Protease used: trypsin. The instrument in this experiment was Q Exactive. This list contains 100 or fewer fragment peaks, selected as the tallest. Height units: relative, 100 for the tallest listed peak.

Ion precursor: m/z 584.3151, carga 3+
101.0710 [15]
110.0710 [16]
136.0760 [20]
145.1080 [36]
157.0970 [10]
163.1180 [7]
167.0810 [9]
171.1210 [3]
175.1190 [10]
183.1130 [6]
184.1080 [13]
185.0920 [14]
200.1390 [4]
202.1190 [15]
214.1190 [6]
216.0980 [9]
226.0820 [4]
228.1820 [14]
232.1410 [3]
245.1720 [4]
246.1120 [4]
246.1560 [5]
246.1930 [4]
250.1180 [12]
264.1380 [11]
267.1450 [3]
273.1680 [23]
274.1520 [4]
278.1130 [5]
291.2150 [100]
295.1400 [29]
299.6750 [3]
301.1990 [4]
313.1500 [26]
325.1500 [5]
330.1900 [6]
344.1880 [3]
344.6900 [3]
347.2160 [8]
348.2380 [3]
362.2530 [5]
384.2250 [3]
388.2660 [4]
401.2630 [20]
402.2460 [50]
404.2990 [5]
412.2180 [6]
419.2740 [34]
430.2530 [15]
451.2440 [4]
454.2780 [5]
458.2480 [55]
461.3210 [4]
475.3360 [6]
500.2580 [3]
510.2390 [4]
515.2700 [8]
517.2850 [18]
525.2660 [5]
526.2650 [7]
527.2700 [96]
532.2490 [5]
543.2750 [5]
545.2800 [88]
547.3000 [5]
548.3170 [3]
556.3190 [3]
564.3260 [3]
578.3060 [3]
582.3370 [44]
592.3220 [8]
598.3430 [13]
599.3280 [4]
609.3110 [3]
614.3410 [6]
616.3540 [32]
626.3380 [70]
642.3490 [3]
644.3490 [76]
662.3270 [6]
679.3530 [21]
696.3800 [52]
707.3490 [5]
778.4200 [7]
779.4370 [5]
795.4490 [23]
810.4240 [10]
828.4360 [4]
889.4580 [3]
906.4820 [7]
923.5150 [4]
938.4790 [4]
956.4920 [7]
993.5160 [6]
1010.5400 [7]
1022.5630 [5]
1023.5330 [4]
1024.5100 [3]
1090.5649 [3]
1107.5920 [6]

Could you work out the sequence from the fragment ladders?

The precursor sits at m/z 584.3151 with charge 3+, so the neutral mass is 1749.923 Da.

From a start of water plus a proton (19.018), the y ions read from the C-terminal end:
y1 291.2150: +272.1972 = K(+144.10)
y2 419.2740: +128.0590 = Q
y3 582.3370: +163.0630 = Y
y4 696.3800: +114.0430 = N
y5 795.4490: +99.0690 = V
y6 923.5150: +128.0660 = Q
y7 1010.5400: +87.0250 = S
y8 1107.5920: +97.0520 = P
What remains between the final y ion and the whole peptide (MH+)? 643.34 = a stretch of undetermined residues

The b ladder begins at 1.007 (a proton) and is read from the N-terminus:
b1 273.1680: +272.1607 = Q with the terminal +144.10
b2 330.1900: +57.0220 = G
b3 458.2480: +128.0580 = Q
b4 545.2800: +87.0320 = S
b5 644.3490: +99.0690 = V
b7 828.4360: +184.0870 = a gap that fits P + S (order open)
b8 956.4920: +128.0560 = Q

[iTRAQ4plex]-QGQSVPSQVNYQK[iTRAQ4plex], calculated mass 1749.925 Da, is the peptide that was matched.

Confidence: firm
Peak identities: 101.0710: Q immonium; 136.0760: Y immonium; 145.1080: intact tag; 157.0970: internal PS-CO; 167.0810: internal PS-H2O; 185.0920: internal PS; 214.1190: internal VN; 216.0980: internal QS; 245.1720: a1; 250.1180: internal NY-CO; 273.1680: b1; 278.1130: internal NY; 291.2150: y1; 295.1400: internal PSQ-H2O; 313.1500: internal PSQ; 330.1900: b2; 401.2630: y2-H2O; 402.2460: y2-NH3; 412.2180: internal QSVP; 419.2740: y2; 430.2530: a3; 458.2480: b3; 517.2850: a4; 526.2650: internal PSQVN; 527.2700: b4-H2O; 545.2800: b4; 564.3260: y3-H2O; 582.3370: y3; 616.3540: a5; 626.3380: b5-H2O; 644.3490: b5; 679.3530: y4-NH3; 696.3800: y4; 778.4200: y5-NH3; 795.4490: y5; 810.4240: b7-H2O; 828.4360: b7; 906.4820: y6-NH3; 923.5150: y6; 938.4790: b8-H2O; 956.4920: b8; 993.5160: y7-NH3; 1010.5400: y7; 1090.5649: y8-NH3; 1107.5920: y8